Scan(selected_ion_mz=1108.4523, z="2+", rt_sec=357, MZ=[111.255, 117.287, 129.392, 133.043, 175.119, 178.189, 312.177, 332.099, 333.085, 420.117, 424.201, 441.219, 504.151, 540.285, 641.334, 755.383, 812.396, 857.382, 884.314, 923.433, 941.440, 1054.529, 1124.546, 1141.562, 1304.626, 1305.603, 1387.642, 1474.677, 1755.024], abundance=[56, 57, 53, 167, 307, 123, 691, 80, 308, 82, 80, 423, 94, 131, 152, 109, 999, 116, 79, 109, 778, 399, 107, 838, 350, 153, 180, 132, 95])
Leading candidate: GNC[+57.0215]GDSSSM[+15.9949]YSLEGNTVEHR
Match confidence: 99%
Modifications: carbamidomethylation on C3 and oxidation on M9 | Theoretical neutral mass: 2214.8906 Da | Error: -0.3 ppm | Share of listed intensity explained: 86% | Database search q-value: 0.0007 | Residues the ladder does not order: G1-C3, G4-D5, S6-M9
Fragment matches:
133.043  immonium C(cam)
175.119  y1
312.177  y2
332.099  b3
333.085  int C[+57.0215]GD
420.117  int C[+57.0215]GDS
424.201  y3-NH3
441.219  y3
504.151  b5
540.285  y4
641.334  y5
755.383  y6
812.396  y7
923.433  y8-H2O
941.440  y8
1054.529  y9
1124.546  y10-NH3
1141.562  y10
1304.626  y11

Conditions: The sample: material: cells. The digest was prepared with trypsin. Instrument | Orbitrap Fusion Lumos.